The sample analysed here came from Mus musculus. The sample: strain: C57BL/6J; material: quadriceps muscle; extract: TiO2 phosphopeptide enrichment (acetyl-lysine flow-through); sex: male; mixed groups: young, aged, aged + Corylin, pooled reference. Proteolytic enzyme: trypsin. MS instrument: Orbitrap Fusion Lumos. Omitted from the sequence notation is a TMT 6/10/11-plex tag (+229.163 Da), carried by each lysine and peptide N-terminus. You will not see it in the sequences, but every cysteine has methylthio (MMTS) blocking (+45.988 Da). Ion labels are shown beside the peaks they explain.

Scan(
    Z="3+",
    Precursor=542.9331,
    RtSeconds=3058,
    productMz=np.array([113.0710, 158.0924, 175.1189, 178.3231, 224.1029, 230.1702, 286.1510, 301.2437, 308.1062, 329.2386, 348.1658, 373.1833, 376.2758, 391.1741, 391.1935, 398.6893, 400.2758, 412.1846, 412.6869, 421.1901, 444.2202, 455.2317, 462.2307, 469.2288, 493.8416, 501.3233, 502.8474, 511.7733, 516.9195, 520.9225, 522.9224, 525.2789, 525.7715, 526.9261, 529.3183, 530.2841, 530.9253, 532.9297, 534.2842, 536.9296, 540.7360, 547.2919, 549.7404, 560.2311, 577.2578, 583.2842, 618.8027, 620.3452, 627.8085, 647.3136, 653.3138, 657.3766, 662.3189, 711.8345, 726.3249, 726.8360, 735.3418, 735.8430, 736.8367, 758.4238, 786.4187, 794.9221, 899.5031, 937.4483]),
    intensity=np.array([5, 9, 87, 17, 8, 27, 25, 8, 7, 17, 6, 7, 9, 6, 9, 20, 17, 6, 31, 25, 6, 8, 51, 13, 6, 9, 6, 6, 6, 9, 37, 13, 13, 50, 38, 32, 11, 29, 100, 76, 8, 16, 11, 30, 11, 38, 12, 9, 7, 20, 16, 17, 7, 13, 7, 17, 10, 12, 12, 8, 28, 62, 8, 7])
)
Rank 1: no reliable match
Measured neutral mass: 1625.777 Da